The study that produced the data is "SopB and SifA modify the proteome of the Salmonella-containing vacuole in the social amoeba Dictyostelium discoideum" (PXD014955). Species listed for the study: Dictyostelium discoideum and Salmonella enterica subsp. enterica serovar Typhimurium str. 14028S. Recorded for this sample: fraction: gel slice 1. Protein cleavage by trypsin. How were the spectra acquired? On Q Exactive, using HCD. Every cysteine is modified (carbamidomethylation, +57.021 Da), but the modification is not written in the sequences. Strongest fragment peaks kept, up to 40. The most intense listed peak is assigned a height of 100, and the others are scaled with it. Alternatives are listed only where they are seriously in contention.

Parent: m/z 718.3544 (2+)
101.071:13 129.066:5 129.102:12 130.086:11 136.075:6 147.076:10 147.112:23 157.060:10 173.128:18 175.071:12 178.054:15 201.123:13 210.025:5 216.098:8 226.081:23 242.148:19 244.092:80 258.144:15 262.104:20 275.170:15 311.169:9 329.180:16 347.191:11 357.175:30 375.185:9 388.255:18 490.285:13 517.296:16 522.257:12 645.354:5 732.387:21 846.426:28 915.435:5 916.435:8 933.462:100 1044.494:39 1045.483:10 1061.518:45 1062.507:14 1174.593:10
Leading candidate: SSSLQSNSQELQK
Confidence: 99%
Modifications: none
Elemental formula: C57H98N18O25
Error: -0.6 ppm
Matched intensity: 87%
Bonds covered: 11 of 12
Species: Dictyostelium discoideum
Observed mass: 1434.694 Da
Residues the ladder does not order: none
Peak identities: 933.462 -> y8, 244.092 -> b3-H2O, 1061.518 -> y9, 1044.494 -> y9-NH3, 357.175 -> b4-H2O, 846.426 -> y7, 147.112 -> y1, 732.387 -> y6, 262.104 -> b3, 242.148 -> int. LQ, 388.255 -> y3, 173.128 -> int. SL-CO, 517.296 -> y4, 329.180 -> int. SLQ, 275.170 -> y2, 258.144 -> y2-NH3, 201.123 -> int. SL, 101.071 -> Imm-Q, 175.071 -> b2, 522.257 -> y9-H2O^2+, 129.102 -> y1-H2O, 347.191 -> a4, 130.086 -> y1-NH3, 1174.593 -> y10, 157.060 -> b2-H2O, 147.076 -> a2, 311.169 -> int. SLQ-H2O, 375.185 -> b4, 916.435 -> y8-NH3, 216.098 -> int. QS, 645.354 -> y5